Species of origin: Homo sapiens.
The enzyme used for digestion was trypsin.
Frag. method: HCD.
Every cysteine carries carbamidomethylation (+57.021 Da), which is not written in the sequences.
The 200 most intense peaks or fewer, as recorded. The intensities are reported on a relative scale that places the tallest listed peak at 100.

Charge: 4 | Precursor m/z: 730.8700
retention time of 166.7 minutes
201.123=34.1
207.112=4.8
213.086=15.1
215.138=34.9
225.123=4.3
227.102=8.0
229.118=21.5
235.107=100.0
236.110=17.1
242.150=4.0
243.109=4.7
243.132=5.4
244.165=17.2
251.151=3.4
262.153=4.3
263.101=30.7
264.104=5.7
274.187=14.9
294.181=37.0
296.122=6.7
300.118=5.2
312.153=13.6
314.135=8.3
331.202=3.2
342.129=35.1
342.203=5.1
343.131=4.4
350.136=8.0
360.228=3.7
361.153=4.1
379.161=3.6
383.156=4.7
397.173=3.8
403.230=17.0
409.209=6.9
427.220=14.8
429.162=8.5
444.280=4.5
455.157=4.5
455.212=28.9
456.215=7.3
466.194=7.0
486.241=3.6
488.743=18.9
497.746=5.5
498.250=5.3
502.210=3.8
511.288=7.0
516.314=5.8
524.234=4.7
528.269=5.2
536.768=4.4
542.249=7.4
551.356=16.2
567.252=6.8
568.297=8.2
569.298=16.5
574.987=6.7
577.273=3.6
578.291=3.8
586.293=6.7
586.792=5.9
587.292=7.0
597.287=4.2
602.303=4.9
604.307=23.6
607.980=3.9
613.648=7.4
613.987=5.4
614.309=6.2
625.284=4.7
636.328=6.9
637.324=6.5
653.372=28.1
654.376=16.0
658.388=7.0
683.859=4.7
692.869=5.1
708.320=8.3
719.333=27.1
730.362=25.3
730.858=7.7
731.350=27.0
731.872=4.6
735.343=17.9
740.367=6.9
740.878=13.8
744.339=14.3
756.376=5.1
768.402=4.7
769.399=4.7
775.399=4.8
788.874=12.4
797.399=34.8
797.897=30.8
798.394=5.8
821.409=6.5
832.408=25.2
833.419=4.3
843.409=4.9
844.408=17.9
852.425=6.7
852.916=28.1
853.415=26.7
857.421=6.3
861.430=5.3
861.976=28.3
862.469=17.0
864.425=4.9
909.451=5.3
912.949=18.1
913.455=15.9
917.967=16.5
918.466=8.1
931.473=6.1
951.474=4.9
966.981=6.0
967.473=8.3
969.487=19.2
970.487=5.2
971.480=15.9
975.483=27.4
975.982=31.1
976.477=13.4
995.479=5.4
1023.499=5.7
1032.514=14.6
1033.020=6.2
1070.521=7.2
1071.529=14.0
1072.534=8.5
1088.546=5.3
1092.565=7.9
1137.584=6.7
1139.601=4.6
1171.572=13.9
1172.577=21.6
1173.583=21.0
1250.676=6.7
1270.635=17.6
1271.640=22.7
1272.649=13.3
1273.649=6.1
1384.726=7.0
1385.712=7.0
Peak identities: 294.181 (y(2)+), 409.209 (y(3)+), 524.234 (y(4)+), 1137.584 (y(9)+), 569.298 (y(9)++), 1250.676 (y(10)+), 740.367 (y(12)++), 797.399 (y(13)++), 861.430 (y(14)++), 917.967 (y(15)++), 975.483 (y(16)++), 1088.546 (y(18)++), 243.132 (b(2)+), 427.220 (b(4)+), 542.249 (b(5)+), 744.339 (b(7)+), 857.421 (b(8)+), 788.874 (y(13)-NH3++), 852.425 (y(14)-H2O++), 852.916 (y(14)-NH3++), 909.451 (y(15)-NH3++), 966.981 (y(16)-NH3++), 1023.499 (y(17)-NH3++), 225.123 (b(2)-H2O+), 312.153 (b(3)-H2O+), 625.284 (b(6)-H2O+), 215.138 (a(2)+), 296.122 (int(PDT-H2O)), 300.118 (int(SPD)), 314.135 (int(PDT)), 342.203 (int(LLD)), 528.269 (int(PDTTL)), 797.897 (y(13)++ isotope), 798.394 (y(13)++ 2nd isotope), 853.415 (y(14)-NH3++ isotope), 918.466 (y(15)++ isotope), 975.982 (y(16)++ isotope), 976.477 (y(16)++ 2nd isotope)
Proposed peptide: EISPDTTLLDLQNNDISELRKDDFK as its M+1 isotope
Confidence: 90%
Modifications: none | Cleavages seen: 15 of 24 | Neutral mass: 2919.451 Da (M+1 peak) | Order not fixed by the main ion series: E1-I2, S3-P4, N14-D15, S17-K21, F24-K25